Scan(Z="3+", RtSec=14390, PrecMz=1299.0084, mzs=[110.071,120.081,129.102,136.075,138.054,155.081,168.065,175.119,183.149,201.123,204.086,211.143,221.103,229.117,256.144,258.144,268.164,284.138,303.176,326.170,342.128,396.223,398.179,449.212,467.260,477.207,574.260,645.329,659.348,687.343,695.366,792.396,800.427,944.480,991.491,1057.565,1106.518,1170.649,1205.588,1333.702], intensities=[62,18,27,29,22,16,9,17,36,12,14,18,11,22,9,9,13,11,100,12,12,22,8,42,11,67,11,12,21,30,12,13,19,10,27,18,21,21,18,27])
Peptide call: (pyro)-QVEHPLLSGLLYPGLQALDEEYLKVDAQFGGIDQR (confidence 0.90)
Molecular formula: C177H272N44O55
Precursor error: +5.0 ppm
Intensity explained: 84%
Cleavages seen: 15 of 34
Measured neutral mass: 3894.003 Da
Order not fixed by the main ion series: Q1-H4, S8-G9, P13-K24, A27-Q28, G30-D33
Peak assignments: 110.071: imm(H); 120.081: imm(F); 136.075: imm(Y); 155.081: int. PG; 175.119: y1; 183.149: int. PL-CO; 201.123: int. LS; 211.143: int. PL; 229.117: int. VE; 258.144: int. LSG; 268.164: int. PGL; 303.176: y2; 396.223: int. PGLQ; 449.212: a4; 467.260: int. PGLQA; 477.207: b4; 574.260: b5; 645.329: y6; 659.348: a6; 687.343: b6; 792.396: y7; 800.427: b7; 944.480: b9; 991.491: y9; 1057.565: b10; 1106.518: y10; 1170.649: b11; 1205.588: y11; 1333.702: b12

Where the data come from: The sample was taken from Homo sapiens. Conditions of this sample: strain: ZR-75-1; material: cultured breast cancer cells; health: breast carcinoma cell line; method: label-free LC-MS/MS, Q Exactive. Enzymatic digestion was performed using trypsin. Fragmentation type: HCD.